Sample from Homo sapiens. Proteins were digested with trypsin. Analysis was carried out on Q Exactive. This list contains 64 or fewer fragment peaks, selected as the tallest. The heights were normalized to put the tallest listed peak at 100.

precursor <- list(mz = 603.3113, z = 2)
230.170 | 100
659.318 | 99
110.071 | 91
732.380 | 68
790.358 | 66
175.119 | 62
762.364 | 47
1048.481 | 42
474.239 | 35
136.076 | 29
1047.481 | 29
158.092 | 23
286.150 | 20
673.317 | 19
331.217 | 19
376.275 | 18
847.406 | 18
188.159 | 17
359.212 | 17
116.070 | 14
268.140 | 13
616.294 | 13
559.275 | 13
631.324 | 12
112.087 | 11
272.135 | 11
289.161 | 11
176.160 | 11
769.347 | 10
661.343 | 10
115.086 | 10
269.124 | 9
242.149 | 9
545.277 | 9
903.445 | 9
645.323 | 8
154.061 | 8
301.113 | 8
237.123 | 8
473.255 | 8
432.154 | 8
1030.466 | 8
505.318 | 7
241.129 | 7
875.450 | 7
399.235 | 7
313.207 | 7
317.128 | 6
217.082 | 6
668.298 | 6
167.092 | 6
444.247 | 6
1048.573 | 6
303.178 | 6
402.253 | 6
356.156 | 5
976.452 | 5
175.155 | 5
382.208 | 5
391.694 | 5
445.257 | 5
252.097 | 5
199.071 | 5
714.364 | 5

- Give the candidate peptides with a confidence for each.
  1. (tmt)-EDAGGMIQR	99%

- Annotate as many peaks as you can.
  - y1 +R, 175.119
- y2 +Q, 303.178
- y6, 661.343
- y7 +A, 732.380
- y8 +D, 847.406
- b1 +(tmt)-E, 359.212
- b2 +D, 474.239
- b3 +A, 545.277
- b5 +GG, 659.318
- b6 +M, 790.358
- b7 +I, 903.445
- y1-NH3, 158.092
- y2-NH3, 286.150
- y3-NH3, 399.235
- a1, 331.217
- a5, 631.324
- a6, 762.364
- a7, 875.450
- internal DAGG, 301.113
- internal AGGM, 317.128
- Imm-R-NH3, 112.087
- cleaved tag, 230.170

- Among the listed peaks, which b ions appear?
  b1, b2, b3, b5, b6 and b7.